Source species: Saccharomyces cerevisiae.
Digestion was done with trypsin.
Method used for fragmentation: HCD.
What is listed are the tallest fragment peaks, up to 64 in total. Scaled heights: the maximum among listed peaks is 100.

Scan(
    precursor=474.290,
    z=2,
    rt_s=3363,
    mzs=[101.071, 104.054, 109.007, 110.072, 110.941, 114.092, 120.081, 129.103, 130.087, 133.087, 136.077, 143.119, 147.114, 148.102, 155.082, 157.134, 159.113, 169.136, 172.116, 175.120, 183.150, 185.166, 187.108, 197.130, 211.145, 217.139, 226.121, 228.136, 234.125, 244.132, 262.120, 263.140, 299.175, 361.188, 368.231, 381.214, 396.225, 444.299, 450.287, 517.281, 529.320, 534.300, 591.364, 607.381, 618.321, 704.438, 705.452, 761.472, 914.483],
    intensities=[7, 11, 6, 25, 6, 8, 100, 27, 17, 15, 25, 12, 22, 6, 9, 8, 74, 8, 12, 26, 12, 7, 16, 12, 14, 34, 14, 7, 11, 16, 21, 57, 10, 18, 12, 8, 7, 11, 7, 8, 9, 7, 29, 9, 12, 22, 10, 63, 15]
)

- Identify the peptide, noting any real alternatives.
  SVGLFAVVR
Conf.: firm, 99%

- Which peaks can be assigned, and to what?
  175.120 = y1 | 444.299 = y4 | 591.364 = y5 | 704.438 = y6 | 761.472 = y7 | 187.108 = b2 | 244.132 = b3 | 226.121 = b3-H2O | 159.113 = a2 | 120.081 = immonium F

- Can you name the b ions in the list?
  b2 and b3.

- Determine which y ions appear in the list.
  y1, y4, y5, y6 and y7.

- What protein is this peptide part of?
  Cytochrome c oxidase subunit 5A, mitochondrial (COX5A, P00424), residues 106 to 114.